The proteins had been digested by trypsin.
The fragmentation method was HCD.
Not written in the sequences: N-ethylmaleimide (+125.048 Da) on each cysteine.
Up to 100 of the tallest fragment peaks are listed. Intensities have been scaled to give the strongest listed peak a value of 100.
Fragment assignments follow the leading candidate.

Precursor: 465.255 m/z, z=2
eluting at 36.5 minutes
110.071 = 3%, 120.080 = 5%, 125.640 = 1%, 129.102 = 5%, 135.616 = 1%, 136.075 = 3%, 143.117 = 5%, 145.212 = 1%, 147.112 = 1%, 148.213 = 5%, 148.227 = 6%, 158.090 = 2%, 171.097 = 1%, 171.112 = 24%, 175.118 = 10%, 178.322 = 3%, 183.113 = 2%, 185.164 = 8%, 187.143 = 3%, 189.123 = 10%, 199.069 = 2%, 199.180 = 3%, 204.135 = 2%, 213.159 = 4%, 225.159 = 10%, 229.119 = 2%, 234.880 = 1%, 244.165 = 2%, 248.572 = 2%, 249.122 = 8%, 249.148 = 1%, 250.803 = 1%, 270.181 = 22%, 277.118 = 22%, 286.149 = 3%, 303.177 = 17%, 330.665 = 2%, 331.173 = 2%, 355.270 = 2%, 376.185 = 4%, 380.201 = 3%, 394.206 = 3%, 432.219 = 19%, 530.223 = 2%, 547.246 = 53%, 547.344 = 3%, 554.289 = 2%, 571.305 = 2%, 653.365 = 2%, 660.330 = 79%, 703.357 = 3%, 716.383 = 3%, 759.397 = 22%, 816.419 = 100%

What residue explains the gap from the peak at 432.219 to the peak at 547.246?
The difference is 115.027, which corresponds to aspartate (D), residue mass 115.027.

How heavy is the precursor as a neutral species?
The expression (m/z − 1.00728) × 2 evaluates to 928.495 Da.

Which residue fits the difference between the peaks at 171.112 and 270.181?
Gap of 99.069 observed, consistent with residue mass 99.068 for valine (V).

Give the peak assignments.
y1 at 175.118 | y2 at 303.177 | y3 at 432.219 | y4 at 547.246 | y5 at 660.330 | y5 2+ at 330.665 | y6 at 759.397 | y6 2+ at 380.201 | y7 at 816.419 | b2 at 171.112 | b3 at 270.181 | y1-NH3 at 158.090 | y2-NH3 at 286.149 | y4-NH3 at 530.223 | a2 at 143.117 | int VL-CO at 185.164 | int VL at 213.159 | int LD at 229.119

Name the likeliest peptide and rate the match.
IGVLDEQR (confidence 99%)

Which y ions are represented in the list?
y1, y2, y3, y4, y5, y6 and y7.

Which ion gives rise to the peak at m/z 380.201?
The peak at m/z 380.201 is y6 2+: the last 6 residues (VLDEQR), charge 2+.